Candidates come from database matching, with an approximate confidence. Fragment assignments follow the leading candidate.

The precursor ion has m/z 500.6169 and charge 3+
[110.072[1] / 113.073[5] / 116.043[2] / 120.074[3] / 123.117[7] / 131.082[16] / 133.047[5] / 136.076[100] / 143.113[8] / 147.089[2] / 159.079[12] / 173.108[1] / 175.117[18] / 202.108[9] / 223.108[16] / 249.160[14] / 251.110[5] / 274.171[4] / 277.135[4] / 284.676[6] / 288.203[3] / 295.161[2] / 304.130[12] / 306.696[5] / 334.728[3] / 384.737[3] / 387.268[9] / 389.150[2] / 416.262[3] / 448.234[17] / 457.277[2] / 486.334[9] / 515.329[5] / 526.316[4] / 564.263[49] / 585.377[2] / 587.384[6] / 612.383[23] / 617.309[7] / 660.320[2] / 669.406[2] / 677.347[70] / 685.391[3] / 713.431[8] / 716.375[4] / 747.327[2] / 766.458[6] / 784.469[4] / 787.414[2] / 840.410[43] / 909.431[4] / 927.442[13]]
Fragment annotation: y1 at 175.117, y2 at 288.203, y3 at 416.262, y4 at 515.329, y5 at 612.383, y5++ at 306.696, y6 at 713.431, y7 at 784.469, b1 at 159.079, b4 at 457.277, b5 at 617.309, b6 at 716.375, b7 at 787.414, y7-H2O at 766.458, a1 at 131.082
Candidate sequences:
1. [+57.0215]-TKGLC[+57.0215]VATPVQLR, 0.65
2. TK[+57.0215]GLC[+57.0215]VATPVQLR, 0.20
The doubt is over which residue is modified.
Observed mass: 1498.829 Da

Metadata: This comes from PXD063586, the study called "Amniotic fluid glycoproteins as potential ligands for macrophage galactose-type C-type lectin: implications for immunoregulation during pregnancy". Organism of origin: Homo sapiens. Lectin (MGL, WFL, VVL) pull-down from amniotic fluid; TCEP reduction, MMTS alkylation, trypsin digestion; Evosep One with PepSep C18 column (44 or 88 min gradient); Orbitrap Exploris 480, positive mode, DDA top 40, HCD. Experimental condition: material: amniotic fluid. The enzyme used for digestion was trypsin. Data acquired on Orbitrap Exploris 480.